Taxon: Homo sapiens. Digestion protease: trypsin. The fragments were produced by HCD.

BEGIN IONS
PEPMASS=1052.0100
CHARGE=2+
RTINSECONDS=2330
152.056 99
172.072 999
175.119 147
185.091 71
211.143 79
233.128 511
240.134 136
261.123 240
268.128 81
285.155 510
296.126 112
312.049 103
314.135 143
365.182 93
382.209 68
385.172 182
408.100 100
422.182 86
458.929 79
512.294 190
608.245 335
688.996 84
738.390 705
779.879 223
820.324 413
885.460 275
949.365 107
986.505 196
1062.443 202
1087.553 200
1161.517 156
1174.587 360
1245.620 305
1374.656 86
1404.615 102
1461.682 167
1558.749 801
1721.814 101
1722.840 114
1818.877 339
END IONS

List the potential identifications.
{"[Carbamyl]-QLPYPSEASTTFPESHLR": 0.99}

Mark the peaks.
172.072 = b1, 175.119 = y1, 185.091 = internal PS, 211.143 = internal LP, 233.128 = internal PY-CO, 261.123 = internal PY, 268.128 = b2-NH3, 285.155 = b2, 296.126 = internal PSE-H2O, 314.135 = internal PSE, 365.182 = b3-NH3, 382.209 = b3, 385.172 = internal PSEA, 512.294 = y4, 738.390 = y6, 779.879 = y14++, 885.460 = y7, 986.505 = y8, 1087.553 = y9, 1174.587 = y10, 1245.620 = y11, 1374.656 = y12, 1558.749 = y14, 1721.814 = y15, 1818.877 = y16

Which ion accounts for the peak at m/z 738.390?
For m/z 738.390, the assignment is y6: the last 6 residues (PESHLR), charge 1+.

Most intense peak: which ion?
Peak at m/z 172.072, assigned b1: the first residue (Q), charge 1+.